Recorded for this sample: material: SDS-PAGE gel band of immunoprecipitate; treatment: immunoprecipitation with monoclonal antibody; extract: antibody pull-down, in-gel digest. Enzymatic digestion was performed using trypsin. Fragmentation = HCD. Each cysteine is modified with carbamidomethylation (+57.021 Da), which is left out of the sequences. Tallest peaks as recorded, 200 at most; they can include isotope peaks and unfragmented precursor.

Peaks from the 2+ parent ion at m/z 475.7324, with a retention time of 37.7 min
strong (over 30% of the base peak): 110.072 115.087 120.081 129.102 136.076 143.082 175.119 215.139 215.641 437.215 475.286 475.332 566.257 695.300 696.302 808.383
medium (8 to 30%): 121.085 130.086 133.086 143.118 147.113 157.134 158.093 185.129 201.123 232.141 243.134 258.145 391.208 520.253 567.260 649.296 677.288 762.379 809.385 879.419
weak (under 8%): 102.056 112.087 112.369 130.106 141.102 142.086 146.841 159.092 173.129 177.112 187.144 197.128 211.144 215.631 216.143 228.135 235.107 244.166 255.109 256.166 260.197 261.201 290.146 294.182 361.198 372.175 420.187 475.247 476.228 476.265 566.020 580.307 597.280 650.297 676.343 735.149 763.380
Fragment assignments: 175.119: y1 +R; 290.146: y2 +S[+27.9949]; 437.215: y3 +F; 566.257: y4 +E; 695.300: y5 +E; 808.383: y6 +L; 879.419: y7 +A; 143.082: b2 +AA; 256.166: b3 +L; 158.093: y1-17; 420.187: y3-17; 677.288: y5-18; 115.087: a2; 157.134: internal AL-28; 185.129: internal AL; 215.139: internal LE-28; 243.134: internal LE; 372.175: internal LEE; 102.056: Imm-E; 112.087: Imm-R-17; 120.081: Imm-F; 121.085: Imm-F 13C; 216.143: internal LE-28 13C; 567.260: y4 13C; 696.302: y5 13C; 809.385: y6 13C
Best candidate: AALEEFS[+27.9949]R
Conf.: highly likely
Could also be: none in contention
Monoisotopic mass: 949.4505 Da
Error: -0.3 ppm
Matched intensity: 55%
Cleavages seen: 7 of 7
Order not shown by the fragments: none